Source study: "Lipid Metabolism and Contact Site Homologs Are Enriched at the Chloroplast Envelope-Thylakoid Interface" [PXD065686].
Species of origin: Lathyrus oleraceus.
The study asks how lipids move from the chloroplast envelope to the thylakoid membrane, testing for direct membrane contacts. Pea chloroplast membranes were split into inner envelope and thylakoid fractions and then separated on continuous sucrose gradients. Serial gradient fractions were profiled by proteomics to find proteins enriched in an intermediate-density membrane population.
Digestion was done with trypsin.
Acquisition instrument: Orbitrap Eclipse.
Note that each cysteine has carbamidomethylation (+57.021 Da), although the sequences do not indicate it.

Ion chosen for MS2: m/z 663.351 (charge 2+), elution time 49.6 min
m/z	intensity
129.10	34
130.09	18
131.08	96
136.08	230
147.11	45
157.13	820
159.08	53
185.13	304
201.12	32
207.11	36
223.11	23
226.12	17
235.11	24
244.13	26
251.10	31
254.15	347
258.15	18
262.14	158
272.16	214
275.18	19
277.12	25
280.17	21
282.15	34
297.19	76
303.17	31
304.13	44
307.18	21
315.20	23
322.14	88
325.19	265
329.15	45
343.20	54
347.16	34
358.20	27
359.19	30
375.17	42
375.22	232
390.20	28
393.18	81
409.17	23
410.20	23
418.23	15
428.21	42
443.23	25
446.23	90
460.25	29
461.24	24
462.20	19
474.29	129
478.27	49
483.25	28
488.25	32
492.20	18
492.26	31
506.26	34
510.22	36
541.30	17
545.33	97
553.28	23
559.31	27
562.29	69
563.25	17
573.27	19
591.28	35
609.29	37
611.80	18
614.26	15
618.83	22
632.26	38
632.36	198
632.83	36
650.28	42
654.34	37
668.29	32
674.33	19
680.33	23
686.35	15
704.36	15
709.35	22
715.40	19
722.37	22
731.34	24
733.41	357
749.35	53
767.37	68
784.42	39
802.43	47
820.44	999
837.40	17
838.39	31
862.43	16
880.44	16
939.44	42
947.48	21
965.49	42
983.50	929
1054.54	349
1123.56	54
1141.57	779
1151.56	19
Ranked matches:
  ALSAYSTSAVIDK, 99%
Modified residues: none; Chemical formula: C58H96N14O21; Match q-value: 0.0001; Source protein: LOW protein: ammonium transporter 1-like protein (KIW84_063833, A0A9D4WAW3); Residues: 210-222; Species: Pisum sativum; Observed mass: 1324.687 Da
Matched peaks: 147.11 = y1; 262.14 = y2; 375.22 = y3; 474.29 = y4; 545.33 = y5; 632.36 = y6; 733.41 = y7; 820.44 = y8; 983.50 = y9; 492.26 = y9^2; 1054.54 = y10; 1141.57 = y11; 185.13 = b2; 272.16 = b3; 343.20 = b4; 506.26 = b5; 129.10 = y1-H2O; 130.09 = y1-NH3; 244.13 = y2-H2O; 715.40 = y7-H2O; 802.43 = y8-H2O; 965.49 = y9-H2O; 483.25 = y9-H2O^2; 1123.56 = y11-H2O; 562.29 = y11-H2O^2; 618.83 = y12-H2O^2; 254.15 = b3-H2O; 325.19 = b4-H2O; 488.25 = b5-H2O; 157.13 = a2; 315.20 = a4; 478.27 = a5; 654.34 = p-H2O^2; 131.08 = internal SA-CO; 159.08 = internal SA; 201.12 = internal LS; 207.11 = internal AY-CO; 223.11 = internal YS-CO; 235.11 = internal AY; 251.10 = internal YS; 258.15 = internal SAV; 304.13 = internal SAY-H2O; 322.14 = internal SAY; 347.16 = internal STSA; 359.19 = internal TSAV; 409.17 = internal SAYS; 136.08 = Y immonium